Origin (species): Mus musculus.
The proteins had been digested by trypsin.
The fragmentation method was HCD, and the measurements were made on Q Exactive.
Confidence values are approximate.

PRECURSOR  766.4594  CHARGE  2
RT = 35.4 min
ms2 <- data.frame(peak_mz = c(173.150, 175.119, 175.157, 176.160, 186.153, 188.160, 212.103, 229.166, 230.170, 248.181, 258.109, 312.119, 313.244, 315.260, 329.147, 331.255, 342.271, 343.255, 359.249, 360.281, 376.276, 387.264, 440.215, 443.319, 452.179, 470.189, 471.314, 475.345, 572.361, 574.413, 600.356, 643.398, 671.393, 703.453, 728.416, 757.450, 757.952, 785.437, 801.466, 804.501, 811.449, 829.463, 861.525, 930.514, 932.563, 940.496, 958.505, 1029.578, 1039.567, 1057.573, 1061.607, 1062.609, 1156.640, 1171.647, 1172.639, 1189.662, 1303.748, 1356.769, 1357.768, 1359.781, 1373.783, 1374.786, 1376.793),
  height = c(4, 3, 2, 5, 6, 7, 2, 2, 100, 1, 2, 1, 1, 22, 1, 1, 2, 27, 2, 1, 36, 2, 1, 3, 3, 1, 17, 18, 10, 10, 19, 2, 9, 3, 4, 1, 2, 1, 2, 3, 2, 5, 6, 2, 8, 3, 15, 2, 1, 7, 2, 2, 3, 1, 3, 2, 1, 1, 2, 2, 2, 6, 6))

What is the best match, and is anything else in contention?
(+229.16)-IQEAGTEVVK(+229.16)
Estimated confidence: secure, 99%

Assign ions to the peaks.
y1 at 376.28, y2 at 475.35, y3 at 574.41, y4 at 703.45, y5 at 804.50, y6 at 861.53, y7 at 932.56, y8 at 1061.61, y9 at 1189.66, b1 at 343.26, b2 at 471.31, b3 at 600.36, b4 at 671.39, b5 at 728.42, b6 at 829.46, b7 at 958.51, b8 at 1057.57, b9 at 1156.64, y1-NH3 at 359.25, y9-H2O at 1171.65, y9-NH3 at 1172.64, b6-H2O at 811.45, b7-H2O at 940.50, b8-H2O at 1039.57, a1 at 315.26, a2 at 443.32, a3 at 572.36, a4 at 643.40, a6 at 801.47, a7 at 930.51, a8 at 1029.58, p-H2O++ at 757.45, p-NH3++ at 757.95, QE internal at 258.11, QEA internal at 329.15, whole tag at 230.17, y8 13C at 1062.61

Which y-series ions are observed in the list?
y1, y2, y3, y4, y5, y6, y7, y8 and y9.